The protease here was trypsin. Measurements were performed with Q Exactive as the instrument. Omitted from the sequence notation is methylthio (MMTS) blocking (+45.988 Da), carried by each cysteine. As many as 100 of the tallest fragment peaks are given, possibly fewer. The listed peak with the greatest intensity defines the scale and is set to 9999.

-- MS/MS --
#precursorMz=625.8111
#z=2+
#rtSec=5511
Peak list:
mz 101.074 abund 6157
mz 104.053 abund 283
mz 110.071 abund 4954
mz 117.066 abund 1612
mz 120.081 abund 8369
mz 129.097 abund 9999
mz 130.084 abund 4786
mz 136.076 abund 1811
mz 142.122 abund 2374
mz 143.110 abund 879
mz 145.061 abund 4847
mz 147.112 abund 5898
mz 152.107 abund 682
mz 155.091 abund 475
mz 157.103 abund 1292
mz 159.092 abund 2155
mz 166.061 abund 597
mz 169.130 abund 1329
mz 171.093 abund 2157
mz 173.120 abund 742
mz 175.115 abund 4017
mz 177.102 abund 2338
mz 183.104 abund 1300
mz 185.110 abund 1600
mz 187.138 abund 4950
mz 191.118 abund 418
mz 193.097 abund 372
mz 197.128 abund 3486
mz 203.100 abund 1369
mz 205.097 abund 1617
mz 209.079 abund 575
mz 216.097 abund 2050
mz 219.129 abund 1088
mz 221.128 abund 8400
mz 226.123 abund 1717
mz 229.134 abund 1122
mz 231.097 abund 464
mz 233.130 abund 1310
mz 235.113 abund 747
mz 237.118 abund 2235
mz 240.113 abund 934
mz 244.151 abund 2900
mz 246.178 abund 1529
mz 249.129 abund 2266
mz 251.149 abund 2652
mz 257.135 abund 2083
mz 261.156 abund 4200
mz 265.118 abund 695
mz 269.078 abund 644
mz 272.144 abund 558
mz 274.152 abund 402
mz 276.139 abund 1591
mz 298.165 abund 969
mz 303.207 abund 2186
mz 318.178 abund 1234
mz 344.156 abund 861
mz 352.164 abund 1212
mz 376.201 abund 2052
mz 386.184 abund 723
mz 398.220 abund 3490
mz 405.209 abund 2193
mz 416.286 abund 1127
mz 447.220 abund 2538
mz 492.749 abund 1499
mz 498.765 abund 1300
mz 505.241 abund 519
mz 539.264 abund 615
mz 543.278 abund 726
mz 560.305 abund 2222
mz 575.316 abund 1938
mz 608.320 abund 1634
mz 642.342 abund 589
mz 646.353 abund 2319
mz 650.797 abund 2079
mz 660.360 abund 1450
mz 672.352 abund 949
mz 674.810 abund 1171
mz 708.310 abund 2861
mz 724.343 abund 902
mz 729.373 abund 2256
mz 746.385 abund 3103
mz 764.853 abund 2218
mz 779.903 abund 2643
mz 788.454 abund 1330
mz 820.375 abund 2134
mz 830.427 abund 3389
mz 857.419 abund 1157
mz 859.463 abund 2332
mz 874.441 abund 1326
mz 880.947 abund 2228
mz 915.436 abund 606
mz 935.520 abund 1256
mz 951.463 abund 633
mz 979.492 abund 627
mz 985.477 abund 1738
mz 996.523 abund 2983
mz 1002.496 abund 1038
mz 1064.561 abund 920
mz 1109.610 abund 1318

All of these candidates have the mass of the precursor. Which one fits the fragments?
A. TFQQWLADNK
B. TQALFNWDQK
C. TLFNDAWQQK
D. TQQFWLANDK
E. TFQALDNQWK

A; TFQQWLADNK.

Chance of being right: 99%
Peak annotations:
221.128,a2
120.081,imm F
147.112,y1
130.084,y1-17
261.156,y2
746.385,y6
447.220,y4
560.305,y5
159.092,imm W
985.477,y8-17
492.749,y8-18(2+)
874.441,y7
1002.496,y8
543.278,y5-17
272.144,y5-17(2+)
505.241,b4